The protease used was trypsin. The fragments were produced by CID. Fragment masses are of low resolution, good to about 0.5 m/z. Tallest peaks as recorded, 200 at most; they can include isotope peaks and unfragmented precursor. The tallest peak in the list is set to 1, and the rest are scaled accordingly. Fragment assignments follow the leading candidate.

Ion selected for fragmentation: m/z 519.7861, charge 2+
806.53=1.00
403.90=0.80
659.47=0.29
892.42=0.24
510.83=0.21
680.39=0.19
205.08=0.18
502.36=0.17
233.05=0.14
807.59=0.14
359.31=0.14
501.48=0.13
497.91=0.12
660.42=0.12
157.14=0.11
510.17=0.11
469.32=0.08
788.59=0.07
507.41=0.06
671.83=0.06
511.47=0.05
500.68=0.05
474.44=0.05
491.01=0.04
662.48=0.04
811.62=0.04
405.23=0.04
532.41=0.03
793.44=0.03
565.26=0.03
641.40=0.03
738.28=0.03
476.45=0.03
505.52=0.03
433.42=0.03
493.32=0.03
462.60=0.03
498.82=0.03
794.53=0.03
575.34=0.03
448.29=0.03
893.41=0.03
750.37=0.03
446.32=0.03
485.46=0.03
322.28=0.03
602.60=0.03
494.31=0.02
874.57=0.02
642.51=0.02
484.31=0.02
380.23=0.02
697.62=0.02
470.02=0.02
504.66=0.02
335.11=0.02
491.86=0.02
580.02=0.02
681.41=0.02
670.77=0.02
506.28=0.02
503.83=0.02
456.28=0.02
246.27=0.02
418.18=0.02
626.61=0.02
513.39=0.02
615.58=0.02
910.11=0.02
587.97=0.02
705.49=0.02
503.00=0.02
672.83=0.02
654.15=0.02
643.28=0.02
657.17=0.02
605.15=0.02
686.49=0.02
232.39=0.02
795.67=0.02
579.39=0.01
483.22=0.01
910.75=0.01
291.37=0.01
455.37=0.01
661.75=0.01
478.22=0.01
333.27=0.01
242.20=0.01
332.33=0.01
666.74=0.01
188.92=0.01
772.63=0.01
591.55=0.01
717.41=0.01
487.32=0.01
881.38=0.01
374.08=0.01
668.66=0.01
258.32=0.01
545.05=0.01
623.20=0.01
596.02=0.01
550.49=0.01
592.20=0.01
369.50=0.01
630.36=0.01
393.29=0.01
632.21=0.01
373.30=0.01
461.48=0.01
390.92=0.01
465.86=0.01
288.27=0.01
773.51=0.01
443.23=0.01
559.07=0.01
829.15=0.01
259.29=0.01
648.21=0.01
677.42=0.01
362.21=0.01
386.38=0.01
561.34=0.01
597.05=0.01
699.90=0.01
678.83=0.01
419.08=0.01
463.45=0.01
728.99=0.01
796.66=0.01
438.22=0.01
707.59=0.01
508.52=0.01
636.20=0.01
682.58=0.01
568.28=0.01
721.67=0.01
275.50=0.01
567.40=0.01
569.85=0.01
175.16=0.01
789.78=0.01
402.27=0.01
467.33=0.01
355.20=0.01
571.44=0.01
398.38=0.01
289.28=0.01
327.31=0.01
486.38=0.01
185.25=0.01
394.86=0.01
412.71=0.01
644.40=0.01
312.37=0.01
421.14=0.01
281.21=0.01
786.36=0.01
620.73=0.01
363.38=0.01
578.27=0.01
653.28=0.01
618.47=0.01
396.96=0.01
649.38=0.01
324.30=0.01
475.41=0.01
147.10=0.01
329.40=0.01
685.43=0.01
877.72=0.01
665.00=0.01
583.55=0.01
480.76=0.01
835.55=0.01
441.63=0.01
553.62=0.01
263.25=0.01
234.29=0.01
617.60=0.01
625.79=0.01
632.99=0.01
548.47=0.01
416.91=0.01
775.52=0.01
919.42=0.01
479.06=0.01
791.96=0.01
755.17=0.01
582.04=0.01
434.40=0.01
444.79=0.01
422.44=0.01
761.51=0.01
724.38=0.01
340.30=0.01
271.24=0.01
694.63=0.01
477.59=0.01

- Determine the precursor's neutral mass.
  A neutral mass of 1037.558 Da follows from (m/z − 1.00728) × 2.

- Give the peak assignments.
  359.31: y3 +LVK
474.44: y4 +D
659.47: y6 +GK
806.53: y7 +F
403.90: y7²⁺
469.32: y8²⁺ +M
233.05: b2 +TM
380.23: b3 +F
565.26: b5 +GK
680.39: b6 +D
793.44: b7 +L
892.42: b8 +V
641.40: y6-H2O
788.59: y7-H2O
874.57: b8-H2O
205.08: a2
510.83: precursor-H2O²⁺
475.41: y4 M+1
660.42: y6 M+1
681.41: b6 M+1
789.78: y7-H2O M+1
807.59: y7 M+1
893.41: b8 M+1

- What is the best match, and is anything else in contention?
  TMFGKDLVK
Est. probability: 99%

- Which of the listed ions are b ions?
  b2, b3, b5, b6, b7 and b8.

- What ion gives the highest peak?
  The peak at m/z 806.53 is the ion y7, which here means the last 7 residues (FGKDLVK), charge 1+.